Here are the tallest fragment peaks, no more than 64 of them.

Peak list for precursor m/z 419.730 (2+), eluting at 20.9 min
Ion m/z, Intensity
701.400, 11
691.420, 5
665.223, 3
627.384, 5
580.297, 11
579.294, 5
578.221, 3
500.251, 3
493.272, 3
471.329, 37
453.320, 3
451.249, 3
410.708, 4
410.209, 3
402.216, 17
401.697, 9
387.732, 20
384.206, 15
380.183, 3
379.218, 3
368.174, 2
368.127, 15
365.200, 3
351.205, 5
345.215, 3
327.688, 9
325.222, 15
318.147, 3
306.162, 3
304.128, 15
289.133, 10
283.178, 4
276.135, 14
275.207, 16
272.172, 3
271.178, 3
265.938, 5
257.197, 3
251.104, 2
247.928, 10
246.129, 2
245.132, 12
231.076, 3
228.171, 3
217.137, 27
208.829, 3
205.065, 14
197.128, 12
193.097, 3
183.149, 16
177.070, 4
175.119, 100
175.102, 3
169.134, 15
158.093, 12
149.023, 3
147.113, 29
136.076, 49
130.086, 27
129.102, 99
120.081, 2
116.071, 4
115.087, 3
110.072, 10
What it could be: {"M(ox)GYPVKK": "98%"}
Modifications: oxidation on M1; Chemical formula: C38H63N9O10S; Calculated mass: 837.4419 Da; Matched intensity: 46%; Bonds covered: 5 of 6; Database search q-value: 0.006; Protein match: Small ribosomal subunit protein mS35 (MRPS35, P82673); Position in protein: 87-93; Species: Homo sapiens; Order not shown by the fragments: P4-V5
Assigned peaks: 129.102 (y1-18); 130.086 (y1-17); 136.076 (imm(Y)); 147.113 (y1); 177.070 (a2); 205.065 (b2); 257.197 (y2-18); 275.207 (y2); 304.128 (b3-64); 318.147 (internal-GYP); 325.222 (internal-PVK); 368.127 (b3); 387.732 (precursor-64^2+); 453.320 (y4-18); 471.329 (y4); 500.251 (b5-64); 691.420 (y6)

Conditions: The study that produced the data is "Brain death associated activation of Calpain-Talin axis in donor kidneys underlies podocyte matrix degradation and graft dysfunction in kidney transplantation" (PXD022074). The sample was obtained from Homo sapiens. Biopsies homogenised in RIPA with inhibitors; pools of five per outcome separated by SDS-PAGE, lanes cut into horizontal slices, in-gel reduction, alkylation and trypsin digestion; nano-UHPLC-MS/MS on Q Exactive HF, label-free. Sample details: run type: fraction series; material: kidney cortex biopsy, pooled; fraction: gel slice 16. Enzyme used for proteolysis: trypsin. MS/MS acquired on Q Exactive HF.